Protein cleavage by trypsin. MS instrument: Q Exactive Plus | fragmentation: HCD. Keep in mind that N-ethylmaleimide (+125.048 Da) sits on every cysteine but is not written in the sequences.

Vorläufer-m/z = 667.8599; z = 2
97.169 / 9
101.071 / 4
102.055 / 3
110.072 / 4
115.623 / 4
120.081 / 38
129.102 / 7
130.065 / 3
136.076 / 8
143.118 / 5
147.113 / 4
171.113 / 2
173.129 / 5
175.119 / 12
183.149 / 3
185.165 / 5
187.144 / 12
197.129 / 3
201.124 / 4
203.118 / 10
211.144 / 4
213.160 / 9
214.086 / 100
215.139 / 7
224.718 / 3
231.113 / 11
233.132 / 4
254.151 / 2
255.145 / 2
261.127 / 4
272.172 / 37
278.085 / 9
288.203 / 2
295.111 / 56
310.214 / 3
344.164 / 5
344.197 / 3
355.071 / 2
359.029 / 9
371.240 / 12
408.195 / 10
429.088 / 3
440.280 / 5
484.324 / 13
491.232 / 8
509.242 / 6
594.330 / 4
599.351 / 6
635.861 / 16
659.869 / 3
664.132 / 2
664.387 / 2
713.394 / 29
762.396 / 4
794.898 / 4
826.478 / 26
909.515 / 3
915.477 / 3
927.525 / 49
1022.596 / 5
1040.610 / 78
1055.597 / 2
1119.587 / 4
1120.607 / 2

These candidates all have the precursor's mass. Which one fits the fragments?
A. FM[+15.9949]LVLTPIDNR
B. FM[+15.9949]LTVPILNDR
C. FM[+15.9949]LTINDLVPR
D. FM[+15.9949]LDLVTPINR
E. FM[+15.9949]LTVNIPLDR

C, sequence FM[+15.9949]LTINDLVPR.

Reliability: very high
Ion assignments: imm F 120.081, y1 175.119, internal LV-CO 185.165, internal LT-CO 187.144, internal VP 197.129, internal LV 213.160, internal LT 215.139, b2-CH4SO 231.113, internal M[+15.9949]L-CO 233.132, y2-NH3 255.145, internal M[+15.9949]L 261.127, y2 272.172, b2 295.111, internal LVP 310.214, b3-CH4SO 344.197, y3 371.240, b3 408.195, y4 484.324, b4-H2O 491.232, b4 509.242, y10(2+) 594.330, y5 599.351, parent-CH4SO(2+) 635.861, y6 713.394, y7 826.478, y8-H2O 909.515, y8 927.525, y9-H2O 1022.596, y9 1040.610